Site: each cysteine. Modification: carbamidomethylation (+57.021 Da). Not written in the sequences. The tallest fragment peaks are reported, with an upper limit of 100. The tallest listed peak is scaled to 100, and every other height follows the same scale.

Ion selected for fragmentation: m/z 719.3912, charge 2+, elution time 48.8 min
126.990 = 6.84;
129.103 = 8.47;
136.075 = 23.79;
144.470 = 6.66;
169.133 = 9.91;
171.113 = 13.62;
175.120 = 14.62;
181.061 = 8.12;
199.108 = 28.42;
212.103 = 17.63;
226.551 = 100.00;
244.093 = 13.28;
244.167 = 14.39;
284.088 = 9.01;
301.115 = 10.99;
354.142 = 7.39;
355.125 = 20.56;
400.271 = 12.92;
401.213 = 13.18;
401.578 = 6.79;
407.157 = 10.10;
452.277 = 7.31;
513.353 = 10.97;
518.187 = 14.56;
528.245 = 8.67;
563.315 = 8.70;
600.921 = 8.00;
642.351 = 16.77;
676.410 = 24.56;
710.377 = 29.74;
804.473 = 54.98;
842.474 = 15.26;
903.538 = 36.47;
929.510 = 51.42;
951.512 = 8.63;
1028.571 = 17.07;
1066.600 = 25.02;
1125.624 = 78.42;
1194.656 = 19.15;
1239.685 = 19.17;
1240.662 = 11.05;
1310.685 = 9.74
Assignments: 175.12 = y1+ +R | 401.21 = y3+ +PE | 642.35 = y5+ +QL | 842.47 = y7+ +TV | 929.51 = y8+ +S | 1028.57 = y9+ +V | 1125.62 = y10+ +P | 563.32 = y10++ | 1239.69 = y11+ +N | 199.11 = b2+ +TP | 171.11 = a2+ | 710.38 = p-H2O++
Candidate: TPNPVSTVQLPER (prob. 99%)
Elemental formula: C62H104N18O21; Calculated mass: 1436.7623 Da

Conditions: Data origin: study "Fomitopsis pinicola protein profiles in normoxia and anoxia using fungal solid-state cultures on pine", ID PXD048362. Species of origin: Fomitopsis pinicola. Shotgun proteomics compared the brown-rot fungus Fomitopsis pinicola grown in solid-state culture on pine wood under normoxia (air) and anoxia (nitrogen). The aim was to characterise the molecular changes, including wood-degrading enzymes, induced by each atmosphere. Proteins were digested with trypsin. Instrument = Orbitrap Exploris 480.